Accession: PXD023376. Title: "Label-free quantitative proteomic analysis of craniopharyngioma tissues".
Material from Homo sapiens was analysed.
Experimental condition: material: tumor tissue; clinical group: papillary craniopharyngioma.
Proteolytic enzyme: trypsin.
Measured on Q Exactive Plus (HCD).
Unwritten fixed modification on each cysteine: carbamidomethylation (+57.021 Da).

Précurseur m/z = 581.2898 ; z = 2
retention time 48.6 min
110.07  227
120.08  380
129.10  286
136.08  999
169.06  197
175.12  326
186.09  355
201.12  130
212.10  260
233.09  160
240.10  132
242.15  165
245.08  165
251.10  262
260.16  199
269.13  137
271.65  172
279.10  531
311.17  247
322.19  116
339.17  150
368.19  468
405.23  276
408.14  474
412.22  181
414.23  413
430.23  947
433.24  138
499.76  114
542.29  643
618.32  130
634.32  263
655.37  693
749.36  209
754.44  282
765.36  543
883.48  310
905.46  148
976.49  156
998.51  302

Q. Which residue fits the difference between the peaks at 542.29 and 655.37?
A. The gap comes to 113.08. The residue that fits is leucine or isoleucine (L/I), residue mass 113.08.

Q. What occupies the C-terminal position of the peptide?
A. Arginine (R)

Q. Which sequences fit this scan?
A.
1. YDEVLHMVR: 99%

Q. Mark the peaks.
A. 110.07 imm(H), 136.08 imm(Y), 175.12 y1, 245.08 int(DE), 251.10 a2, 271.65 y4^2, 279.10 b2, 405.23 y3, 408.14 b3, 433.24 y7-H2O^2, 499.76 y8^2, 542.29 y4, 655.37 y5, 754.44 y6, 883.48 y7, 998.51 y8

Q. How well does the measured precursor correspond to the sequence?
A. Compared with the calculated m/z (581.2897), the error amounts to +0.2 ppm.

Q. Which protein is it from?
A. Coatomer subunit alpha (COPA, P53621), residues 608 to 616.